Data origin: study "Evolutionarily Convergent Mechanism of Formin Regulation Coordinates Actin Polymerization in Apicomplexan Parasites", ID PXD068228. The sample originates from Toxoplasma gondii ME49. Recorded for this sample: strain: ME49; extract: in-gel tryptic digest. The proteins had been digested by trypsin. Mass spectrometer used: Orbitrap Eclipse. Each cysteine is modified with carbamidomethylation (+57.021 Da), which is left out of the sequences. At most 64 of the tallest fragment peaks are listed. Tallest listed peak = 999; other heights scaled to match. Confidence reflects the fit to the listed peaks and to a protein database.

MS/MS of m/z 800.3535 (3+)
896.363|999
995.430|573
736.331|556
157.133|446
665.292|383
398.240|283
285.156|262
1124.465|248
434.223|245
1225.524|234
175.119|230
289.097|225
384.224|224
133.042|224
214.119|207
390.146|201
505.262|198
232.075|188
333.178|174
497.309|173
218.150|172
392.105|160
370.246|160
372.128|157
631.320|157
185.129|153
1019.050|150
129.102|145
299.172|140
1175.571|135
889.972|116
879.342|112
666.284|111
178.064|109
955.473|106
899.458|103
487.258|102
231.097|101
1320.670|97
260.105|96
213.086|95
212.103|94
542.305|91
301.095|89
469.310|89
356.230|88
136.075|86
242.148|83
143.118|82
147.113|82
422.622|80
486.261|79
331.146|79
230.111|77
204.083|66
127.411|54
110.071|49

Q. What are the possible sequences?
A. AIGGVVCQTCQTEVCACATDAK (prob. 99%)

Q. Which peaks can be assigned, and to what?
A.
- 896.363: y8
- 995.430: y9
- 736.331: y7
- 157.133: a2
- 665.292: y6
- 398.240: b5
- 1124.465: y10
- 434.223: y4
- 1225.524: y11
- 289.097: int CQ
- 133.042: immonium C(cam)
- 214.119: int GGV
- 390.146: int CQT
- 505.262: y5
- 232.075: int CA
- 333.178: y3
- 497.309: b6
- 218.150: y2
- 392.105: int CAC
- 370.246: a5
- 185.129: b2
- 129.102: y1-H2O
- 299.172: b4
- 879.342: y8-NH3
- 487.258: y5-H2O
- 231.097: int TE
- 260.105: int VC
- 213.086: int TE-H2O
- 242.148: b3
- 147.113: y1
- 331.146: int VCA